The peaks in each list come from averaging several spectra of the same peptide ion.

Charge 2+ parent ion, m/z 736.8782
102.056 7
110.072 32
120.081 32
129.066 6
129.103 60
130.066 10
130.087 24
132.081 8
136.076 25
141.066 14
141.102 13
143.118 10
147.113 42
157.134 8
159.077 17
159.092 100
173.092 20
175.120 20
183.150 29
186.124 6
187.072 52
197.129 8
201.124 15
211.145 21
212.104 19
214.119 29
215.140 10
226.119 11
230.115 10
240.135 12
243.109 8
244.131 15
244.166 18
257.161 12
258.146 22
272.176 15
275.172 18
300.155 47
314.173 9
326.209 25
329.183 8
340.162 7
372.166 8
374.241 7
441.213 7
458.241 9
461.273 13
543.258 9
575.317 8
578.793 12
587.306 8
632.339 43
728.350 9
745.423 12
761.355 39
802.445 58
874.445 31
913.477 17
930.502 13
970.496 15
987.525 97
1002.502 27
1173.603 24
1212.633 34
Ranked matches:
- GELWGQGLGNSVQK (confidence 0.99)
Mods: none; Matched intensity: 55%; Bonds covered: 12 of 13; Taxon: Escherichia coli; Order taken from the database: G1-E2
Peak identities: {"102.056": "imm E", "129.103": "y1-H2O", "130.087": "y1-NH3", "147.113": "y1", "159.077": "a2", "159.092": "imm W", "187.072": "b2", "243.109": "int. GQG", "257.161": "y2-H2O", "258.146": "y2-NH3", "275.172": "y2", "300.155": "b3", "372.166": "int. WGQ", "374.241": "y3", "461.273": "y4", "543.258": "b5", "575.317": "y5", "578.793": "y11-NH3^2", "587.306": "y11^2", "632.339": "y6", "745.423": "y7", "802.445": "y8", "913.477": "y9-NH3", "930.502": "y9", "970.496": "y10-NH3", "987.525": "y10", "1173.603": "y11"}

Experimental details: Material from Escherichia coli was analysed. MS2 fragmentation method: HCD.